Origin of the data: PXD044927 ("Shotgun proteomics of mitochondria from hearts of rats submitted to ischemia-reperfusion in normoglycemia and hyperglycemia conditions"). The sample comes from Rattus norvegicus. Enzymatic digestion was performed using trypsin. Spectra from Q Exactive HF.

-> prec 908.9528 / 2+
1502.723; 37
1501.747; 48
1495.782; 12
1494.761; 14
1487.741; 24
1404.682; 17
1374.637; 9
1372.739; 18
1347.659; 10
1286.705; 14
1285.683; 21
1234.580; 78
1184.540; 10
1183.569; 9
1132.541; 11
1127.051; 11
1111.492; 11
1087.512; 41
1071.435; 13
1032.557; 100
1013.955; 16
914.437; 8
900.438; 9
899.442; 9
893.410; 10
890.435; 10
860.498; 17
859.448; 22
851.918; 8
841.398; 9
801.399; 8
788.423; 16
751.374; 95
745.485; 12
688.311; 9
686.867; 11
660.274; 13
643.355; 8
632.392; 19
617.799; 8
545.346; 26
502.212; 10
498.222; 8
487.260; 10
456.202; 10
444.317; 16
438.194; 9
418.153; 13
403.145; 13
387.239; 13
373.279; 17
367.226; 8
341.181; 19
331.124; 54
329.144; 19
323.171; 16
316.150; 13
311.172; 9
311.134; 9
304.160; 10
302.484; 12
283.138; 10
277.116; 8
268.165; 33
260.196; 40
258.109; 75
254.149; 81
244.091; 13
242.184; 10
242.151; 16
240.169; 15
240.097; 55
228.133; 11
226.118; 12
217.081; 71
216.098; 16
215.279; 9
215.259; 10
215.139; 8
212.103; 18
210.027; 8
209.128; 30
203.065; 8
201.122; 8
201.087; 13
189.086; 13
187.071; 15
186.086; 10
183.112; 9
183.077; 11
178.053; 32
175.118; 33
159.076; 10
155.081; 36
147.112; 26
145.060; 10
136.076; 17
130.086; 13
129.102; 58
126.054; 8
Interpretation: SEVPGIFC[Nethylmaleimide]AGADLKER (0.99)
PTMs: N-ethylmaleimide on C8; Elemental formula: C79H125N21O26S; Precursor mass error: +4.7 ppm; Bond coverage: 11 of 15; Protein match: Methylglutaconyl-CoA hydratase, mitochondrial (Auh, F1LU71); Protein positions: 107-122; Precursor neutral mass: 1815.891 Da
Fragment annotation: 175.12 -> y1+; 304.16 -> y2+; 545.35 -> y4+; 788.42 -> y7+; 859.45 -> y8+; 1087.51 -> y9+; 1234.58 -> y10+; 617.80 -> y10++; 1347.66 -> y11+; 1404.68 -> y12+; 1501.75 -> y13+; 751.37 -> y13++; 217.08 -> b2+; 316.15 -> b3+; 189.09 -> a2+; 900.44 -> precursor-NH3++; 244.09 -> GAD internal; 254.15 -> VPG internal; 268.17 -> PGI internal